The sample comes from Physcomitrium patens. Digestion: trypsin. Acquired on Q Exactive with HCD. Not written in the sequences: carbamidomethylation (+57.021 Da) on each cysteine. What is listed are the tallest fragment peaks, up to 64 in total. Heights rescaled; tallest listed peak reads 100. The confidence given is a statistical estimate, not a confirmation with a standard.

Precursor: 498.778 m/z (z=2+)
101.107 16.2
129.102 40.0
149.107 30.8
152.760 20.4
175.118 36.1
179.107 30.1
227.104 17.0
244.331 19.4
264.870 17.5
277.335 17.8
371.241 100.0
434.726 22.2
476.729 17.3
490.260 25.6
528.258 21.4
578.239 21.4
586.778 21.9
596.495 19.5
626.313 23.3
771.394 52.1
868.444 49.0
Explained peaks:
- a(1), 101.107
- y(1), 175.118
- y(3), 371.241
- y(8)^2, 434.726
- precursor-NH3^2, 490.260
- b(6), 626.313
- y(7), 771.394
- y(8), 868.444
Potential peptides:
- KPAVDDPVR (almost certain)
Mods: none | Matched intensity: 52% | Bonds covered: 4 of 8 | Measured neutral mass: 995.541 Da | Residues whose order the peaks leave open: A3-D6, P7-V8